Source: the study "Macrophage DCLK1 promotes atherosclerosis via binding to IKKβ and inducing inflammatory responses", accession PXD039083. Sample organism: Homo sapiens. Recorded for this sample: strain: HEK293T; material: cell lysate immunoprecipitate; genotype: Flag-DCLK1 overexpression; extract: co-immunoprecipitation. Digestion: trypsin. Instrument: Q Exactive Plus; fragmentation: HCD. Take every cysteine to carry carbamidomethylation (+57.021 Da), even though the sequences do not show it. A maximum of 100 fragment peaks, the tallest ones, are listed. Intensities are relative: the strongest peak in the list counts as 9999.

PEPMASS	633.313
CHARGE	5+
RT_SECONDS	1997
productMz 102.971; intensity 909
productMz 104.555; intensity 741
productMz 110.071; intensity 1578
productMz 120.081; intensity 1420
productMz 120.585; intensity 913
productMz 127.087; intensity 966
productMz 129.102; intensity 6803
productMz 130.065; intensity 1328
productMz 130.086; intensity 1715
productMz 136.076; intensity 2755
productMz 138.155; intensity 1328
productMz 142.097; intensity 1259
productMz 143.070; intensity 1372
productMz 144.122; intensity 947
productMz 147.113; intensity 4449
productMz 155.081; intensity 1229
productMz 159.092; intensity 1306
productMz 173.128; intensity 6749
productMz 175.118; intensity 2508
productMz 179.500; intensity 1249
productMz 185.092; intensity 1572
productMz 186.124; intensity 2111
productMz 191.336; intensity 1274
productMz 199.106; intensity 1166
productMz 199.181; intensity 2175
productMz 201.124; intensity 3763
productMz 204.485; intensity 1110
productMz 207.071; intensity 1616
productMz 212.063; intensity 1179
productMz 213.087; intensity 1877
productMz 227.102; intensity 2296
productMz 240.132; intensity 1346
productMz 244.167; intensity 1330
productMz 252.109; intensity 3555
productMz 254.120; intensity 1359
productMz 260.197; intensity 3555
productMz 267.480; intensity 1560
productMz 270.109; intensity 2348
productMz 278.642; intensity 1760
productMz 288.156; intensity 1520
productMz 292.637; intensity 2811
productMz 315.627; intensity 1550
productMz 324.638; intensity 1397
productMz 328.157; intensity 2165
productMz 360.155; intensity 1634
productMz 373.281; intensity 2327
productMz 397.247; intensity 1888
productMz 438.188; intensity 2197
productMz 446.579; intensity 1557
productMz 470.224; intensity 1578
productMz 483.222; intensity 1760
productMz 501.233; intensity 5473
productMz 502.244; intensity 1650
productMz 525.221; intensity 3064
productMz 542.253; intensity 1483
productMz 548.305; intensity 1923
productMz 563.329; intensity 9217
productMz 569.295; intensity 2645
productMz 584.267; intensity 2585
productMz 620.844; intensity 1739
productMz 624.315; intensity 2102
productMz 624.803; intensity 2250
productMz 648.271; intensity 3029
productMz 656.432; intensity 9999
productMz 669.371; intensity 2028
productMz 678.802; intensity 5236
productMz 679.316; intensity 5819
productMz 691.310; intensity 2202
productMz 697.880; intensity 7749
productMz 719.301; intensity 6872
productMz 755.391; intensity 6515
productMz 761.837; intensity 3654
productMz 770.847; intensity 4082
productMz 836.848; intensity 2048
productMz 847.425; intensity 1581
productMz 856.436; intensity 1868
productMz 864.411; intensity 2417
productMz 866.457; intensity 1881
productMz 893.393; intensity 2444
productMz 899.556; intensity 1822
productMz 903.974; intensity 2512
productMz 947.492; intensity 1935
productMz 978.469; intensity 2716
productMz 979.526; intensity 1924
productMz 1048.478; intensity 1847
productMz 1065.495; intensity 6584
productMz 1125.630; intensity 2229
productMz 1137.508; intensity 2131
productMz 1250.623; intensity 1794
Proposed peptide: GKDEAM(ox)AIGGHWSPSLDGPDPEKDPSVLIK, 99%
Modifications: oxidation on M6; Formula: C138H216N36O47S; Protein: Cell division cycle and apoptosis regulator protein 1 (CCAR1, Q8IX12); Location: 493-522; Species: Homo sapiens; Neutral mass: 3161.529 Da; Residues whose order the peaks leave open: G1-K2, D3-A5, I8-H11, P14-S15, P21-E22, K23-D24, P25-V27
Ions assigned: 110.071 = immonium H; 127.087 = int(GP-CO); 129.102 = y1-H2O+; 130.086 = y1-NH3+; 147.113 = y1+; 155.081 = int(GP); 159.092 = immonium W; 173.128 = int(SL-CO); 185.092 = int(SP); 186.124 = b2+; 199.106 = int(PE-CO); 201.124 = int(SL); 213.087 = int(PD); 227.102 = int(PE); 252.109 = int(GGH); 260.197 = y2+; 270.109 = int(DGP); 315.627 = b6-H2O++; 324.638 = b6++; 360.155 = b7++; 373.281 = y3+; 397.247 = int(PSVL); 438.188 = int(GGHW); 446.579 = y12+++; 470.224 = int(DPEK); 483.222 = b5-H2O+; 501.233 = b5+; 542.253 = b11++; 563.329 = y10++; 584.267 = b6-CH4SO+; 620.844 = y11++; 648.271 = b6+; 656.432 = y6+; 669.371 = y12++; 678.802 = b13++; 691.310 = a7+; 697.880 = y13++; 719.301 = b7+; 755.391 = y14++; 761.837 = b15-H2O++; 770.847 = b15++; 899.556 = y8+; 903.974 = y17++; 947.492 = y18++; 1065.495 = b11-H2O+